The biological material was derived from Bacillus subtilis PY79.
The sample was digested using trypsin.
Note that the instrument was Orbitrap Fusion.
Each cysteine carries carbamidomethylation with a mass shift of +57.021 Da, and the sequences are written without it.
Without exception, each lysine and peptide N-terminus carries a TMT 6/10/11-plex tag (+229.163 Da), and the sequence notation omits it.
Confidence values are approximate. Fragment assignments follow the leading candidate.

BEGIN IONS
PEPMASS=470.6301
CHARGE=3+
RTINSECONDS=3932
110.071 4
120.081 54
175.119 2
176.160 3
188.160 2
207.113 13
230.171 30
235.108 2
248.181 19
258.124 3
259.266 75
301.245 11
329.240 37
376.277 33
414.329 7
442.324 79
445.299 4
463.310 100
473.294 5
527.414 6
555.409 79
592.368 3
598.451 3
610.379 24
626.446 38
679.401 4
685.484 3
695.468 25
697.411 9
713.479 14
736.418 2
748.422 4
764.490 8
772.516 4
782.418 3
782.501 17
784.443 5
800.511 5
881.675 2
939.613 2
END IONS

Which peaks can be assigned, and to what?
376.277 (y(1)+); 463.310 (y(2)+); 610.379 (y(3)+); 697.411 (y(4)+); 784.443 (y(5)+); 329.240 (b(1)+); 442.324 (b(2)+); 555.409 (b(3)+); 626.446 (b(4)+); 713.479 (b(5)+); 800.511 (b(6)+); 445.299 (y(2)-H2O+); 592.368 (y(3)-H2O+); 679.401 (y(4)-H2O+); 695.468 (b(5)-H2O+); 782.501 (b(6)-H2O+); 301.245 (a(1)+); 414.329 (a(2)+); 527.414 (a(3)+); 598.451 (a(4)+); 685.484 (a(5)+); 772.516 (a(6)+); 207.113 (int(SF-CO)); 235.108 (int(SF)); 120.081 (imm(F)); 230.171 (intact tag)

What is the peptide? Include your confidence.
VILASSFSK - 99%

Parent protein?
Putative aspartate aminotransferase YhdR (yhdR, O07587), residues 235 to 243.

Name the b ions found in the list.
b1, b2, b3, b4, b5 and b6.

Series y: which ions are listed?
y1, y2, y3, y4 and y5.